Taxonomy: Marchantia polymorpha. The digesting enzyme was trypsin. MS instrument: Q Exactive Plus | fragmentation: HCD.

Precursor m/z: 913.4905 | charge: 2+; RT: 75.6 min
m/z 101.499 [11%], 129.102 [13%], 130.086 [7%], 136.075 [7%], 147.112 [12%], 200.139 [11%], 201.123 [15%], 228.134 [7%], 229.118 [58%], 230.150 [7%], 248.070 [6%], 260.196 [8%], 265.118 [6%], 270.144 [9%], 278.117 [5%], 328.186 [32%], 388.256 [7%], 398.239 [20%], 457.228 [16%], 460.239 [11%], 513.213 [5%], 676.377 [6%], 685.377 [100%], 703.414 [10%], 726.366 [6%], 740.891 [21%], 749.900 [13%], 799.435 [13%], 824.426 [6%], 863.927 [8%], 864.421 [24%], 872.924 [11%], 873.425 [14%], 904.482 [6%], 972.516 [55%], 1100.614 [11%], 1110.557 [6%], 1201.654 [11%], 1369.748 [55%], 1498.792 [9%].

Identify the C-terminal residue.
The residue is lysine (K).

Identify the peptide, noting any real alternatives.
DIVEPATKPGDLAMGAIK (very strong, 99%)

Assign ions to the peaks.
y1-H2O+ (129.10); y1-NH3+ (130.09); y1+ (147.11); a2+ (201.12); b2+ (229.12); internal TK (230.15); y2+ (260.20); internal PAT (270.14); b3+ (328.19); y4+ (388.26); internal PATK (398.24); b4+ (457.23); y14-H2O++ (676.38); y14++ (685.38); y7+ (703.41); b7+ (726.37); y15-H2O++ (740.89); y15++ (749.90); y16++ (799.44); precursor-H2O++ (904.48); y10+ (972.52); y11+ (1100.61); y12+ (1201.65); y14+ (1369.75); y15+ (1498.79)

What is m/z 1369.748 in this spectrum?
The ion y14+ accounts for m/z 1369.748: the last 14 residues (PATKPGDLAMGAIK), charge 1+.

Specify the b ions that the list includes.
b2, b3, b4 and b7.

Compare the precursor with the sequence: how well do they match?
A theoretical m/z of 913.4900 puts the error at +0.5 ppm.

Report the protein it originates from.
SnoaL-like domain-containing protein (Mp_4g06800, A0AAF6B758), residues 195 to 212.